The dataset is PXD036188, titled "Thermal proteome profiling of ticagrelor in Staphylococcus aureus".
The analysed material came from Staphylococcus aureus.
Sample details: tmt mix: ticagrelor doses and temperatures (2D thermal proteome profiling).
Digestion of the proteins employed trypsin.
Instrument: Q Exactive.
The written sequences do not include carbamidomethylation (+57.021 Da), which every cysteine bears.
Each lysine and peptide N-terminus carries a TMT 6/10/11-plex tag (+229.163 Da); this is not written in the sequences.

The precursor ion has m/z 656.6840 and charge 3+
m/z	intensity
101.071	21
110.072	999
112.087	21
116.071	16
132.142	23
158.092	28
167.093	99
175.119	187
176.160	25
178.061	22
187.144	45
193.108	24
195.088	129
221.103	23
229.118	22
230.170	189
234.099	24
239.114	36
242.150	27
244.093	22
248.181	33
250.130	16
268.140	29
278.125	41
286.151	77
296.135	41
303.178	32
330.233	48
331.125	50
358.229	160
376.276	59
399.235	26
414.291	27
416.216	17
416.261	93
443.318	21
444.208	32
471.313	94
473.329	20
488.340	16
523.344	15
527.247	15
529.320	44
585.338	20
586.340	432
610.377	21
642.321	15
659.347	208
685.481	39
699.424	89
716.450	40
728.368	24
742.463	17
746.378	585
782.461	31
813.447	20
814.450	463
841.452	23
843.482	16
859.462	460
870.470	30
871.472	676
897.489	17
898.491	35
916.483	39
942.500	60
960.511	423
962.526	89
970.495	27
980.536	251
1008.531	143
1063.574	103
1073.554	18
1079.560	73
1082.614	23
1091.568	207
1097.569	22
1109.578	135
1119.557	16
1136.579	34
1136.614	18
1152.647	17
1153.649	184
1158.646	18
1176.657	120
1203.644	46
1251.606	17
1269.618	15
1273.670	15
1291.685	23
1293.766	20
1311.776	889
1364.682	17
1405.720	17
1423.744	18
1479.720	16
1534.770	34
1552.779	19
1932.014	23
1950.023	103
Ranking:
1) QIDLDGHTLSGGEIQR (secure)
Modified residues: only the fixed ones | Monoisotopic mass: 1967.0275 Da | Intensity explained: 73% | Cleavages seen: 14 of 15 | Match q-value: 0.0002 | Precursor neutral mass: 1967.030 Da | Residues whose order the peaks leave open: none
Identified fragments:
| m/z | ion |
|---|---|
| 175.119 | y1+ |
| 303.178 | y2+ |
| 416.261 | y3+ |
| 659.347 | y6+ |
| 746.378 | y7+ |
| 859.462 | y8+ |
| 960.511 | y9+ |
| 1097.569 | y10+ |
| 1269.618 | y12+ |
| 358.229 | b1+ |
| 471.313 | b2+ |
| 586.340 | b3+ |
| 699.424 | b4+ |
| 814.450 | b5+ |
| 871.472 | b6+ |
| 1008.531 | b7+ |
| 1109.578 | b8+ |
| 1423.744 | b12+ |
| 1552.779 | b13+ |
| 158.092 | y1-NH3+ |
| 286.151 | y2-NH3+ |
| 399.235 | y3-NH3+ |
| 642.321 | y6-NH3+ |
| 728.368 | y7-H2O+ |
| 841.452 | y8-H2O+ |
| 942.500 | y9-H2O+ |
| 1079.560 | y10-H2O+ |
| 1136.579 | y11-H2O+ |
| 1251.606 | y12-H2O+ |
| 1364.682 | y13-H2O+ |
| 1479.720 | y14-H2O+ |
| 1091.568 | b8-H2O+ |
| 1291.685 | b10-H2O+ |
| 1405.720 | b12-H2O+ |
| 1534.770 | b13-H2O+ |
| 330.233 | a1+ |
| 443.318 | a2+ |
| 843.482 | a6+ |
| 980.536 | a7+ |
| 167.093 | internal GH-CO |
| 195.088 | internal GH |
| 221.103 | internal HT-H2O |
| 229.118 | internal ID |
| 239.114 | internal HT |
| 242.150 | internal IQ |
| 244.093 | internal GGE |
| 278.125 | internal GHT-H2O |
| 296.135 | internal GHT |
| 331.125 | internal SGGE |
| 101.071 | imm. Q |
| 110.072 | imm. H |
| 112.087 | imm. R-NH3 |
| 230.170 | whole tag |